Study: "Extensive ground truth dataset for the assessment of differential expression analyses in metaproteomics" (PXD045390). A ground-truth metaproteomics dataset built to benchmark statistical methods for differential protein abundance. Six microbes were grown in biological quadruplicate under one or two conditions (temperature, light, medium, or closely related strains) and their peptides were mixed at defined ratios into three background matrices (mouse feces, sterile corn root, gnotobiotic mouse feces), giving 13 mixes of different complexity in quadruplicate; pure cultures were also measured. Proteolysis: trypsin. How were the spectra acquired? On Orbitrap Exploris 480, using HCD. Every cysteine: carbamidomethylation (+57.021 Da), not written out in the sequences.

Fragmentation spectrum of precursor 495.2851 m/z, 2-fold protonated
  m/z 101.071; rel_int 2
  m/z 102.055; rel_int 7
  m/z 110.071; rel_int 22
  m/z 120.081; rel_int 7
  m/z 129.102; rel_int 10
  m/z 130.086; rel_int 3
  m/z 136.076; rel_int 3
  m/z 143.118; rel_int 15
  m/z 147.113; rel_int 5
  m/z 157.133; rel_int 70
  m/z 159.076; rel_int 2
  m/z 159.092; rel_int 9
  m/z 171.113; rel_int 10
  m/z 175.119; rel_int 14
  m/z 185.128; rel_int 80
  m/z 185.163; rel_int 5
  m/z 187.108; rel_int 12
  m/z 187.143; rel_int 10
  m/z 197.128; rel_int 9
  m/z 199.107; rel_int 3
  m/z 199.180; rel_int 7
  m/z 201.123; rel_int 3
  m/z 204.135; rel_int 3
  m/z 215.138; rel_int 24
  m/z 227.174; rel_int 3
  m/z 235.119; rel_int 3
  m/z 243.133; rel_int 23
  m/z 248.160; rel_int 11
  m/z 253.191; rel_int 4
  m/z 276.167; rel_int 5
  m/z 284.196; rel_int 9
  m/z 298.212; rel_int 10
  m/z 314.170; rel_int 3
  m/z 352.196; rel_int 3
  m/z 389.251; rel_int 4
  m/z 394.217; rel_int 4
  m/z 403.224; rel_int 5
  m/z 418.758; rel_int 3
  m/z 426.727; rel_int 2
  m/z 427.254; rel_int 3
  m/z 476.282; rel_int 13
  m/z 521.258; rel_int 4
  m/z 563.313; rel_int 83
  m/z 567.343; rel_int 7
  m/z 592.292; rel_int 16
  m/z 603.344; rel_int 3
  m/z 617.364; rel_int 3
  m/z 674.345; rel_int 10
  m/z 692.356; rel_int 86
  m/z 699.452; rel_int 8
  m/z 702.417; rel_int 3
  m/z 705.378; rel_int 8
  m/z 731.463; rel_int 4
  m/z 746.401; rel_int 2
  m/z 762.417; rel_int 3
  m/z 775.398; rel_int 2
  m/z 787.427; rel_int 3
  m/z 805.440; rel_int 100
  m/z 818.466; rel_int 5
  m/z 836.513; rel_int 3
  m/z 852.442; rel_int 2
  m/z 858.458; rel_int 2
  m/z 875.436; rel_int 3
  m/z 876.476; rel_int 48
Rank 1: LALESSLTR (0.99)
Molecular formula: C42H76N12O15
Intensity explained: 73%
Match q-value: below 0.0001
Stretches of unproven order: none
Labelled peaks:
175.119 → y(1)
276.167 → y(2)
389.251 → y(3)
476.282 → y(4)
563.313 → y(5)
692.356 → y(6)
805.440 → y(7)
403.224 → y(7)(2+)
876.476 → y(8)
185.128 → b(2)
298.212 → b(3)
427.254 → b(4)
674.345 → y(6)-H2O
787.427 → y(7)-H2O
394.217 → y(7)-H2O(2+)
157.133 → a(2)
187.143 → internal LT-CO
197.128 → internal LT-H2O
201.123 → internal SL
215.138 → internal LT
243.133 → internal LE
314.170 → internal ALE
102.055 → immonium E